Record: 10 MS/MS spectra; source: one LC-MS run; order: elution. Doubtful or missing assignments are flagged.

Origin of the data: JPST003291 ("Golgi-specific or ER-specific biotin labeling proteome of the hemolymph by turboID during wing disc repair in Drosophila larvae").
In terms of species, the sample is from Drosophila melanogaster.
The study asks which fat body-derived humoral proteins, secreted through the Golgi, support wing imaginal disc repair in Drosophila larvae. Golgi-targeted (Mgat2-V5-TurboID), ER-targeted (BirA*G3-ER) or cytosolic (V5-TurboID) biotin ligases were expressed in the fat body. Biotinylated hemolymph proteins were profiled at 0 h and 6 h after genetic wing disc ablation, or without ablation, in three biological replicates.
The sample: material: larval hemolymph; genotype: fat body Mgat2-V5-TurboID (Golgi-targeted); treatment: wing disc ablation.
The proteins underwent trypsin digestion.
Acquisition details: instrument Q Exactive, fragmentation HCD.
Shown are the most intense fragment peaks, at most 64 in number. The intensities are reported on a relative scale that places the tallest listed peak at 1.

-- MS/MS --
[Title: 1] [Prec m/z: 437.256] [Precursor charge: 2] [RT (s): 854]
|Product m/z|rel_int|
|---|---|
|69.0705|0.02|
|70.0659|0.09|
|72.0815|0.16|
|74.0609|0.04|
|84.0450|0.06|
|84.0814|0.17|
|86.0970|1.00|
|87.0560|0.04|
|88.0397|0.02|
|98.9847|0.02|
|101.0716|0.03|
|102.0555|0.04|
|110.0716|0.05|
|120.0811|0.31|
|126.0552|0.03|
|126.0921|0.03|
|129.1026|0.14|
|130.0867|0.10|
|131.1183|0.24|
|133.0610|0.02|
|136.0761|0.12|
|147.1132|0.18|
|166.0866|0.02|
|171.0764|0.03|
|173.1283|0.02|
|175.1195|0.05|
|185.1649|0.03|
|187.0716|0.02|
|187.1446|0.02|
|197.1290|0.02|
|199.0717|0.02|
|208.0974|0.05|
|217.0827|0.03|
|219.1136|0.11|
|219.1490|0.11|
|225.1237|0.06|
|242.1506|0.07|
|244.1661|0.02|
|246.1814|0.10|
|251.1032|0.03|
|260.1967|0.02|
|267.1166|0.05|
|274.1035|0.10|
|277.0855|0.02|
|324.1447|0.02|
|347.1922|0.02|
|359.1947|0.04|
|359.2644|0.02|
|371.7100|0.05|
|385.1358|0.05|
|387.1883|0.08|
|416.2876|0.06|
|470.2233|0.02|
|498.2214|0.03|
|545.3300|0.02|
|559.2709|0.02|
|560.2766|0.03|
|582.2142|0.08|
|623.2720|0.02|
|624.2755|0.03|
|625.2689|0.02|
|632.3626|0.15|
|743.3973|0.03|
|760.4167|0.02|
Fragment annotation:
72.0815 → imm V
84.0450 → imm E-18
84.0814 → imm K-17
86.0970 → imm L/I
101.0716 → imm Q
102.0555 → imm E
129.1026 → y1-18
130.0867 → y1-17
147.1132 → y1
187.0716 → int. EG
199.0717 → int. SE-18
217.0827 → int. SE
225.1237 → b2-17
242.1506 → b2
246.1814 → y2
274.1035 → int. SEG
359.2644 → y3
371.7100 → y7-18^2
387.1883 → int. SEGL
416.2876 → y4
498.2214 → b5-17
545.3300 → y5
632.3626 → y6
743.3973 → y7-17
760.4167 → y7
Proposed peptides:
#1 LQSEGLVK (99%)
Elemental formula: C38H68N10O13; From protein: Tiggrin (Tig, Q9VMD9); Location: 769-776; Protein's organism: Drosophila melanogaster

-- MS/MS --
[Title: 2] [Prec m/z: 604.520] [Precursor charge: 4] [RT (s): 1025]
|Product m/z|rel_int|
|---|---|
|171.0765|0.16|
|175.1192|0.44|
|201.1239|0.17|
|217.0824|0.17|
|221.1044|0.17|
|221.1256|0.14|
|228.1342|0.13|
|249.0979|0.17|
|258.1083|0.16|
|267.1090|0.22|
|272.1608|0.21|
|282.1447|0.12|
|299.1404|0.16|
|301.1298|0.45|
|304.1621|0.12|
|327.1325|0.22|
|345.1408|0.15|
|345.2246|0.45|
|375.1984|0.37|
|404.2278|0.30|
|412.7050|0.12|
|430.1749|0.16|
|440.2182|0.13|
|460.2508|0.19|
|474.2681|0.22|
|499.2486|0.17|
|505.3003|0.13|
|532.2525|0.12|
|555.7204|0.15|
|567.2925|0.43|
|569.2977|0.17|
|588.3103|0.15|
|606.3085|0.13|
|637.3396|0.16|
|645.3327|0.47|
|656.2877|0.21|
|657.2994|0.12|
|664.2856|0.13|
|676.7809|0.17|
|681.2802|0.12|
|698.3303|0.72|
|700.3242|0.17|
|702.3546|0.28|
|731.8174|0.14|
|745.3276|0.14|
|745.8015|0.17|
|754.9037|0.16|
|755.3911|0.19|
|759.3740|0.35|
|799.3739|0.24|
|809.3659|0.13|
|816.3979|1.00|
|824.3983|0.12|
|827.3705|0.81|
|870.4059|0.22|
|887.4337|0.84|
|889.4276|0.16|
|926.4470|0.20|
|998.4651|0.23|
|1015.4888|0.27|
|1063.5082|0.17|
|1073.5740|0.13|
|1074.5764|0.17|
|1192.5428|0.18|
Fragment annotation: nothing assigned
Proposed peptides: no peptide assigned

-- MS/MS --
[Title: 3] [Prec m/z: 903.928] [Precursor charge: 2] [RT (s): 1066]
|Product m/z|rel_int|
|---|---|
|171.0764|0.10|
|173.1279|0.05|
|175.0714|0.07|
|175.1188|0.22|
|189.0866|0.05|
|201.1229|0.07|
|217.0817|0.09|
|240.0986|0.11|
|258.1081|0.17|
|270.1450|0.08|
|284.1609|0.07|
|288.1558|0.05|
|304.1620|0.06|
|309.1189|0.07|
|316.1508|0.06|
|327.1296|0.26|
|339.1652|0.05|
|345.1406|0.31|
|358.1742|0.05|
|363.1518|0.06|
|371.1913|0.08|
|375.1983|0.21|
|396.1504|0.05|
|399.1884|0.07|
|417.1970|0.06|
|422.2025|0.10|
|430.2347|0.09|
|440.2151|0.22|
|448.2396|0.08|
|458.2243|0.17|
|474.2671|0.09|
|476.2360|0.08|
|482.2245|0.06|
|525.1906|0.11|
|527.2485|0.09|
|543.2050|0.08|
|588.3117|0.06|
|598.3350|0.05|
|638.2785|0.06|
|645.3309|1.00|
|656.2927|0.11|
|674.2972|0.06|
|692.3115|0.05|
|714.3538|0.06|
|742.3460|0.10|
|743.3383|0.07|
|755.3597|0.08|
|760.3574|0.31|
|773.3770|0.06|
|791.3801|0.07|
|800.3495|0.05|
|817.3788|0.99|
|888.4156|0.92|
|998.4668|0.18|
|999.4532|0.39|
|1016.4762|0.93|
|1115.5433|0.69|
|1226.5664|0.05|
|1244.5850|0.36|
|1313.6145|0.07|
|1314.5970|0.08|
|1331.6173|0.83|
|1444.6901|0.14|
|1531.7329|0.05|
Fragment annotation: nothing assigned
Proposed peptides: none found
Part of the spectrum fits: SSTSLSEVQAGNGNVAER (2+), giving b2 175.0714, y1 175.1188, y2 304.1620, b4 363.1518, y3 375.1983, y4 474.2671, b5 476.2360, y5 588.3117, y6 645.3309, b7 692.3115, b8 791.3801

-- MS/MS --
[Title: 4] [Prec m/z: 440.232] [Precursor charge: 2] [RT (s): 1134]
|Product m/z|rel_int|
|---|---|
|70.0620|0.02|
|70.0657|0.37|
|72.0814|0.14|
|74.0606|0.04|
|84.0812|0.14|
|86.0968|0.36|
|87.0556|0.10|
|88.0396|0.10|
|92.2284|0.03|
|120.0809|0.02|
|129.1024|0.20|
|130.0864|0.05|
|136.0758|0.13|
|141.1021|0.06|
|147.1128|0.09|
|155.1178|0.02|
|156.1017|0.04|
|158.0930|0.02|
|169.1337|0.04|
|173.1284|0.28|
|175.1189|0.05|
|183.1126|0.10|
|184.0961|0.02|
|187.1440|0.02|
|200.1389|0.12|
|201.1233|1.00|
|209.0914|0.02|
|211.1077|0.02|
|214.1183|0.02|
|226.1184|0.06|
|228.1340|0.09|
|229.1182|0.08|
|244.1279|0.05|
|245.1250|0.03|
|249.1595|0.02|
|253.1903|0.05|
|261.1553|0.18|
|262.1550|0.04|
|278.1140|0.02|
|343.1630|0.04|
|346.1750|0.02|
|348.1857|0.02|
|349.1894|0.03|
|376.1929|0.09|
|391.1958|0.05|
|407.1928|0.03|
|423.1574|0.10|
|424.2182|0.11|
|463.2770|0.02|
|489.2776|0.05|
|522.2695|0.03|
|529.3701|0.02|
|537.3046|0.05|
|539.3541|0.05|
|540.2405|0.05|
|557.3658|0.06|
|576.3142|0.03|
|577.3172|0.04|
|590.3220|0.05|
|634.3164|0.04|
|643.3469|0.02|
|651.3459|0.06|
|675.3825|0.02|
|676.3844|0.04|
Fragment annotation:
84.0812 → imm K-17
86.0968 → imm L/I
87.0556 → imm N
88.0396 → a1
129.1024 → y1-18
130.0864 → y1-17
136.0758 → imm Y
147.1128 → y1
200.1389 → int. LN-28
201.1233 → a2
211.1077 → b2-18
228.1340 → int. LN
229.1182 → b2
244.1279 → y2-17
261.1553 → y2
278.1140 → int. YN
343.1630 → b3
391.1958 → int. NLY
407.1928 → y3-17
424.2182 → y3
537.3046 → y4
634.3164 → y5-17
651.3459 → y5
Proposed peptides:
#1 DLNLYNK (80%)
#2 other (20%)

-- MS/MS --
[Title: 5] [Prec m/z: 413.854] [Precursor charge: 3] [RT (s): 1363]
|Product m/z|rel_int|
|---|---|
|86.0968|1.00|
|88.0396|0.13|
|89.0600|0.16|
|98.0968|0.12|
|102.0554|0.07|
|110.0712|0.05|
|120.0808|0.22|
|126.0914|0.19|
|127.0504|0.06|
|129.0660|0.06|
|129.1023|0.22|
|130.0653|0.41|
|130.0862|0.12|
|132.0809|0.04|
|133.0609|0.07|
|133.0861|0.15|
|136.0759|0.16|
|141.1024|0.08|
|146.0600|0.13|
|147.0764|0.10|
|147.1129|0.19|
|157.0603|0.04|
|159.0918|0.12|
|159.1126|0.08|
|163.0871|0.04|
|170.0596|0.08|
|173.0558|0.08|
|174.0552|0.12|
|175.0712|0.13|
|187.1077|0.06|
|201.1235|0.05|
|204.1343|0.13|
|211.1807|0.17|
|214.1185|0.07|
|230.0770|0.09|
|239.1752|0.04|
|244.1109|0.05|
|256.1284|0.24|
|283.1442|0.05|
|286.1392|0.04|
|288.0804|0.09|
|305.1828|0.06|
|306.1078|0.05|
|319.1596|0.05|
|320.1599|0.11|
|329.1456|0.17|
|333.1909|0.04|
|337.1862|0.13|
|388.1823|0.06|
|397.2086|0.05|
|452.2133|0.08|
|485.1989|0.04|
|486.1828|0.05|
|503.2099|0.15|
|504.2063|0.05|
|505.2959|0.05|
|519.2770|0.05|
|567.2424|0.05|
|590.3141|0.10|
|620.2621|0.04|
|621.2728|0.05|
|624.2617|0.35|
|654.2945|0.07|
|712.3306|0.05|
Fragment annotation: nothing assigned
Proposed peptides: none found

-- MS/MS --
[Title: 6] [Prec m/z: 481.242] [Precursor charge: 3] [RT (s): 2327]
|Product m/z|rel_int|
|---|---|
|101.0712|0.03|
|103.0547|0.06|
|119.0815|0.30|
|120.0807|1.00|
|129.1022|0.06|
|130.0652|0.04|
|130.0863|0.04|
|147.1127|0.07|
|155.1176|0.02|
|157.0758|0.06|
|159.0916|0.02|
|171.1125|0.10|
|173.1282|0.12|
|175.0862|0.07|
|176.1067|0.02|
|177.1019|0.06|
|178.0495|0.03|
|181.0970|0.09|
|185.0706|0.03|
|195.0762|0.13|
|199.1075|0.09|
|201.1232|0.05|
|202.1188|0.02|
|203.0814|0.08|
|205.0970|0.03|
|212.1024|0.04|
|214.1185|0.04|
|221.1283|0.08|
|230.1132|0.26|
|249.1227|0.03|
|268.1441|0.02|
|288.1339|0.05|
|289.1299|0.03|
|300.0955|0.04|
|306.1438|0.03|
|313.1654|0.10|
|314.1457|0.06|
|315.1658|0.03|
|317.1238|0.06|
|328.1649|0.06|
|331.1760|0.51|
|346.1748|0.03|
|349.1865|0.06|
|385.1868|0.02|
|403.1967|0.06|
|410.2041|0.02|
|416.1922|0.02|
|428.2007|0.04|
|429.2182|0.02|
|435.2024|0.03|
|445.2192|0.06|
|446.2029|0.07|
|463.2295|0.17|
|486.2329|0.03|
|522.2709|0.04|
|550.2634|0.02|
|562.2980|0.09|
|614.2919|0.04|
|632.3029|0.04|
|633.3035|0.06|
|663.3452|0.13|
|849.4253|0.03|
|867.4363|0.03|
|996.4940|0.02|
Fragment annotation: nothing assigned
Proposed peptides: unknown

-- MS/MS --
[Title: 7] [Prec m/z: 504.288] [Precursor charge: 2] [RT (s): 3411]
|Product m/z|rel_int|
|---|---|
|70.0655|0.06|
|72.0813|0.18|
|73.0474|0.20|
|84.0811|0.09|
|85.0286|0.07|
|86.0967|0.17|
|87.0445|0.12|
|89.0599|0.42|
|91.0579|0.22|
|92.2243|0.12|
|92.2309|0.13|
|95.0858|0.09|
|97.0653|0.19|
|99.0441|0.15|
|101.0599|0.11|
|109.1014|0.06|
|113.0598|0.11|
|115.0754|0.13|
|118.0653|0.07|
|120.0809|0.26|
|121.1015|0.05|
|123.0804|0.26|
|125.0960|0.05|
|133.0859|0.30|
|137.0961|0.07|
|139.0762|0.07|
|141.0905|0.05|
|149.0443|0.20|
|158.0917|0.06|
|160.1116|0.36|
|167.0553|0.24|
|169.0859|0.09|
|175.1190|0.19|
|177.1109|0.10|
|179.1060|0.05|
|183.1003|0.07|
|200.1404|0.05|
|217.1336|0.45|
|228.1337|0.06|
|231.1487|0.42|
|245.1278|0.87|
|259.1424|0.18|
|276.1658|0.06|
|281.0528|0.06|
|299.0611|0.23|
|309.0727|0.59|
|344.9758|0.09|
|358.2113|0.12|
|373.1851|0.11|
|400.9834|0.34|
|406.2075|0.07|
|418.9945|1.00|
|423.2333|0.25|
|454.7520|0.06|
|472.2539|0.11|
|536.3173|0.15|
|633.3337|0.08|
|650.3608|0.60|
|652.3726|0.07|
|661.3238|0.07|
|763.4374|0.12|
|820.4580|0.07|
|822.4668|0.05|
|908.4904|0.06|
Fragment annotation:
86.0967 → imm L/I
120.0809 → imm F
158.0917 → y1-17
175.1190 → y1
217.1336 → a2
245.1278 → b2
358.2113 → b3
472.2539 → b4
536.3173 → y4
633.3337 → y5-17
650.3608 → y5
763.4374 → y6
Proposed peptides:
#1 IMLNFTLR (45%)
#2 other (55%)

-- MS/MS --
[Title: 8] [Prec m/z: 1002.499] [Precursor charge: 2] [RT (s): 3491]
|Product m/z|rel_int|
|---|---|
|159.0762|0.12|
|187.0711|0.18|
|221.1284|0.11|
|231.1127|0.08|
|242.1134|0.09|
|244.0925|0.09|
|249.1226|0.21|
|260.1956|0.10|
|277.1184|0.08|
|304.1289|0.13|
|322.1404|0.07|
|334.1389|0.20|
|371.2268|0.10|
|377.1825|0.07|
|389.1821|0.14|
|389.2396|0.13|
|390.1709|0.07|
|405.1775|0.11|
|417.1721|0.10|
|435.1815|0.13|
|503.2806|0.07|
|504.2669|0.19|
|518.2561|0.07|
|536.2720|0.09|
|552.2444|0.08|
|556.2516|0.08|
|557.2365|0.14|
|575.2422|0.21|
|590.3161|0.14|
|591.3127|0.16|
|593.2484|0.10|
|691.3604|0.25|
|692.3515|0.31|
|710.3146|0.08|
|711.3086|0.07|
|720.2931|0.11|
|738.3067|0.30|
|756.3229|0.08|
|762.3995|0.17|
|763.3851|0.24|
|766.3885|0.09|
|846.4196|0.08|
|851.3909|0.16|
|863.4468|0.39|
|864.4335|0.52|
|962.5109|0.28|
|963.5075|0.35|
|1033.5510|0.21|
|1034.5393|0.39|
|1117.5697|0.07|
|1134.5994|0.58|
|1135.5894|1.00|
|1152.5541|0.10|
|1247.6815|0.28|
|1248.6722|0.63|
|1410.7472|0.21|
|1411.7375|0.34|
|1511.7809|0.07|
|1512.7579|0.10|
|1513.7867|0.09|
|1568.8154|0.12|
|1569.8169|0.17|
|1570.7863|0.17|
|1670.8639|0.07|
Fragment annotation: nothing assigned
Proposed peptides: no confident match

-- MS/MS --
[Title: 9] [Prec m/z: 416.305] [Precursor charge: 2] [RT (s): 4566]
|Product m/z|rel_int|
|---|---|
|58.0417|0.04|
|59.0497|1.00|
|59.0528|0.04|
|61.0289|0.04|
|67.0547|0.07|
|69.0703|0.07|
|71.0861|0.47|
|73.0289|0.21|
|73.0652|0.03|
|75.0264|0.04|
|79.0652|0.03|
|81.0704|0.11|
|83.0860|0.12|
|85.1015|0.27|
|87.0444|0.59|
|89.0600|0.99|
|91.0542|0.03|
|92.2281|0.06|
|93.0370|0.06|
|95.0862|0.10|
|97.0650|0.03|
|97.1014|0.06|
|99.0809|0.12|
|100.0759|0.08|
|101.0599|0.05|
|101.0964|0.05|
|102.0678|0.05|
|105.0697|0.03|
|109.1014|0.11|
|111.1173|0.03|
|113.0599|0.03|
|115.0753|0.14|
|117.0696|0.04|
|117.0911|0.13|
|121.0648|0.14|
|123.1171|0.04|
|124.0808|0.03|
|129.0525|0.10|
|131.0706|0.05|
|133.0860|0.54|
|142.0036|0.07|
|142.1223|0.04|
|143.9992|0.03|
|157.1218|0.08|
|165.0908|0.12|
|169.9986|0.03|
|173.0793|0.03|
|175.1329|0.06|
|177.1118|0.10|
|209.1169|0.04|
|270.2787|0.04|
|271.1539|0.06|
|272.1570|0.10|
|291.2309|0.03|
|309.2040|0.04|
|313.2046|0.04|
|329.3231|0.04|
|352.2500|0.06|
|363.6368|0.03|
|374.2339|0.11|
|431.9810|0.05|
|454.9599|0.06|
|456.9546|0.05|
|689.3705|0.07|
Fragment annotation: nothing assigned
Proposed peptides: unknown

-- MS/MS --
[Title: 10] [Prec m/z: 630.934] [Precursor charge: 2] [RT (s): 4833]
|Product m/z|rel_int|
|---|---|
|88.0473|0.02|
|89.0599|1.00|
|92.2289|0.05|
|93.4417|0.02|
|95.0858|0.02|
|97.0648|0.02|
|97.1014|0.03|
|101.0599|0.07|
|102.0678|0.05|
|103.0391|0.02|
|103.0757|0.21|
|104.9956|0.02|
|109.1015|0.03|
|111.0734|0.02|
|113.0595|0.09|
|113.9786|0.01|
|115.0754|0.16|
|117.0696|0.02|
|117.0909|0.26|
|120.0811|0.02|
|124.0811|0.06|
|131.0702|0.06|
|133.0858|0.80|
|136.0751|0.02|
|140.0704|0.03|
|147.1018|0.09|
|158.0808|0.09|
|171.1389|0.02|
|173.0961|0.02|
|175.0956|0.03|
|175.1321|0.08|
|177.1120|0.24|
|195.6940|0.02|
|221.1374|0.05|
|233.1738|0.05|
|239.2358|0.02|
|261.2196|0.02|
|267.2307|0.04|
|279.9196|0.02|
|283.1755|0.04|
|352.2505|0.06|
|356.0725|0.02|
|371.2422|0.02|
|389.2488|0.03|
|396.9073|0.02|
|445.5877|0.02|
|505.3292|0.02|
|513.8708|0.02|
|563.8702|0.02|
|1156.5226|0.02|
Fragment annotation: nothing assigned
Proposed peptides: unknown